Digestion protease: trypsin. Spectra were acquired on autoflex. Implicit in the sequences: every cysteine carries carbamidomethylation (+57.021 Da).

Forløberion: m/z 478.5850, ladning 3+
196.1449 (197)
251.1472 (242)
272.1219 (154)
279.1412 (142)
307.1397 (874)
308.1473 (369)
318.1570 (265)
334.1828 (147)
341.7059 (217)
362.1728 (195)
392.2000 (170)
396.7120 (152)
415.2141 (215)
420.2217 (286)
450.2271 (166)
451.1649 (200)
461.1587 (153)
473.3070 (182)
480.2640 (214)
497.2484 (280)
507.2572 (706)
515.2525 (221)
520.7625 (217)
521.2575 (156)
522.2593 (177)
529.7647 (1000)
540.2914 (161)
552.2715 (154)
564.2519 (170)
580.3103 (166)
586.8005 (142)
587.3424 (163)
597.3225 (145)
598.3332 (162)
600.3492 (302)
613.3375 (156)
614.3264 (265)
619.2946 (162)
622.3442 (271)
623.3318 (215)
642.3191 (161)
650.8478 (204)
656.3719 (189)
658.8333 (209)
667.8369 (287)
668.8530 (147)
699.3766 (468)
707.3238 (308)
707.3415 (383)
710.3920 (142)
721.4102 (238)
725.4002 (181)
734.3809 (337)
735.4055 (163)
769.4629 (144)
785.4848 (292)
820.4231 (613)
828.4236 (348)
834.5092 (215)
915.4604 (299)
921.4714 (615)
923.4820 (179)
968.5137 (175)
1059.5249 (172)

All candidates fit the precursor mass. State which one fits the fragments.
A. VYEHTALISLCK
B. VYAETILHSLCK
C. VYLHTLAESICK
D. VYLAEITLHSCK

C; VYLHTLAESICK.

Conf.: 99%
Ion assignments: y2 at 307.1397; int. TLAE at 415.2141; y3 at 420.2217; y4 at 507.2572; y9-H2O^2+ at 520.7625; y9-NH3^2+ at 521.2575; y9^2+ at 529.7647; b5 at 614.3264; y11-H2O^2+ at 658.8333; y11^2+ at 667.8369; y6 at 707.3415; y7 at 820.4231; y8 at 921.4714